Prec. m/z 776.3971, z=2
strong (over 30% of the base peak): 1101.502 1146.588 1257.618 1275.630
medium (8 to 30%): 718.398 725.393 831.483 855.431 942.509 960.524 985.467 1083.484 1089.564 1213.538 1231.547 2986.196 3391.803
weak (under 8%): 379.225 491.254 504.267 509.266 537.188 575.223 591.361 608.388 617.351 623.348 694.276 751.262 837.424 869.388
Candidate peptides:
  YLEGEELTIDELK - 0.99
Modified residues: none; Chemical formula: C69H110N14O26; Calculated mass: 1550.7716 Da; Precursor error: +5.2 ppm; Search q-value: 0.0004; Protein: Elongation factor G (fusA, Q18CF4); Protein's organism: Clostridioides difficile; Order not fixed by the main ion series: Y1-L2, D10-K13
Peak annotations: 504.267 y(4); 617.351 y(5); 718.398 y(6); 831.483 y(7); 960.524 y(8); 1089.564 y(9); 1146.588 y(10); 1275.630 y(11); 942.509 y(8)-H2O; 1257.618 y(11)-H2O

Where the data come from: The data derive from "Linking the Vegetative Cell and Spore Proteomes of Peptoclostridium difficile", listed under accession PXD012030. Sample origin: Clostridioides difficile 630. Proteins were proteolysed with trypsin.